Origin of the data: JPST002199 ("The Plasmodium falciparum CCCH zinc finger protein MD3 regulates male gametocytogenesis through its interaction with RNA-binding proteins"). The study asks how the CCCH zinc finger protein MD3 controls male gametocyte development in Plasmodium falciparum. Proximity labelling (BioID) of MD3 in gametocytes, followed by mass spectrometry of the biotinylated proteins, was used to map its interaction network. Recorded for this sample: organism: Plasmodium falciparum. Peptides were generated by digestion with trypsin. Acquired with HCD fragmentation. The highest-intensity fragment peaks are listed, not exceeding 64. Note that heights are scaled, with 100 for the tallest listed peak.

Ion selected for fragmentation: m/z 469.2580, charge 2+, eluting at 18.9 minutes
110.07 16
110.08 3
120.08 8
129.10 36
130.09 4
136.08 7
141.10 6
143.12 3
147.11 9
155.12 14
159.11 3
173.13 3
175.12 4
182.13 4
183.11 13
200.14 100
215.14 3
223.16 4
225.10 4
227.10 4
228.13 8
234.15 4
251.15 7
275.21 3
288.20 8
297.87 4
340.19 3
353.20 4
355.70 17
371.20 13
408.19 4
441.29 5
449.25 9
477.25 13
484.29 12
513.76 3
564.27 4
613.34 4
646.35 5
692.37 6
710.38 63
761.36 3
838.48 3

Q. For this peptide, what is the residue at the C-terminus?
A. That is lysine (K).

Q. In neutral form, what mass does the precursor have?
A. In daltons, 936.501, from (m/z − 1.00728) × 2.

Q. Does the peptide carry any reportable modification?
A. No reportable modification.

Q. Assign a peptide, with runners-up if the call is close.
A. NIPELHSK
How sure: firm

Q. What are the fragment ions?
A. [(147.11, "y1+"), (234.15, "y2+"), (371.20, "y3+"), (484.29, "y4+"), (710.38, "y6+"), (355.70, "y6++"), (228.13, "b2+"), (129.10, "y1-H2O+"), (130.09, "y1-NH3+"), (353.20, "y3-H2O+"), (692.37, "y6-H2O+"), (200.14, "a2+"), (223.16, "int. LH-CO"), (225.10, "int. HS"), (227.10, "int. PE"), (251.15, "int. LH"), (340.19, "int. IPE"), (477.25, "int. PELH"), (110.07, "H immonium")]

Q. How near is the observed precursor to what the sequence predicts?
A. m/z calculated: 469.2587. Resulting error: -1.5 ppm.

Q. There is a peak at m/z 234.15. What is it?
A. At m/z 234.15 the ion is y2+, which denotes the last 2 residues (SK), charge 1+.

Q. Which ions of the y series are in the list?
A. y1, y2, y3, y4 and y6.